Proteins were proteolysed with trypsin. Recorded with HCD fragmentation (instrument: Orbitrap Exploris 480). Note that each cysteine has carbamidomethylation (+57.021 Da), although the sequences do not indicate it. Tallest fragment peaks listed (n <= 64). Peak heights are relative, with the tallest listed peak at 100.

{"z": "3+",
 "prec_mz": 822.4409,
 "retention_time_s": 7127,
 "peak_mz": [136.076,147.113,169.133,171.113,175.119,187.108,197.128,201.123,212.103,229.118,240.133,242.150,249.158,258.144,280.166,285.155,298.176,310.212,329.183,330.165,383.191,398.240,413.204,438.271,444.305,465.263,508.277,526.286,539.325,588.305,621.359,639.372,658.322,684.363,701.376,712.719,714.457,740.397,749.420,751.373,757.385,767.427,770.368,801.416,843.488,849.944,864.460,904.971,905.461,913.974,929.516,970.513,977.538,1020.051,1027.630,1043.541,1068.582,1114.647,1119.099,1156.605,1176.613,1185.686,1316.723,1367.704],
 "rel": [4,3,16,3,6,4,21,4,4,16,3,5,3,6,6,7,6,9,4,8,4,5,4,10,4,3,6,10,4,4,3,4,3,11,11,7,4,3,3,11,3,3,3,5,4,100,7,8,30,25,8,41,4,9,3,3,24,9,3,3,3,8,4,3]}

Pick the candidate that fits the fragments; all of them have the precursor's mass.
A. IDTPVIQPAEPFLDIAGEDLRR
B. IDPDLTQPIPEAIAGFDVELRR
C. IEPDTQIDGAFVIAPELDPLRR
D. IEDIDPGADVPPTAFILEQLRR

A: IDTPVIQPAEPFLDIAGEDLRR. The counts of b and y ions that match are 19 for A, 5 for B, 3 for C and 3 for D.

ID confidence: 99%
Matched peaks:
m/z 169.133: int(PV-CO)
m/z 175.119: y1+
m/z 197.128: int(PV)
m/z 201.123: a2+
m/z 229.118: b2+
m/z 242.150: int(IQ)
m/z 280.166: y4++
m/z 298.176: int(TPV)
m/z 310.212: int(PVI)
m/z 330.165: b3+
m/z 413.204: int(DTPV)
m/z 438.271: int(PVIQ)
m/z 444.305: y3+
m/z 465.263: y8++
m/z 508.277: b5-H2O+
m/z 526.286: b5+
m/z 621.359: b6-H2O+
m/z 639.372: b6+
m/z 701.376: y12++
m/z 712.719: y19+++
m/z 749.420: b7-H2O+
m/z 757.385: y13-NH3++
m/z 767.427: b7+
m/z 801.416: y14++
m/z 849.944: y15++
m/z 904.971: y16-H2O++
m/z 905.461: y16-NH3++
m/z 913.974: y16++
m/z 929.516: y8+
m/z 970.513: y17++
m/z 1020.051: y18++
m/z 1068.582: y19++
m/z 1119.099: y20++
m/z 1176.613: y21++
Apparently also in the isolation window: SVAAMASLAEGIQGLVK, 2+, precursor 822.95. Ions: y1+ 147.113, b2+ 187.108, b3+ 258.144, b4+ 329.183, y8+ 843.488, y11+ 1114.647, y12+ 1185.686, y13+ 1316.723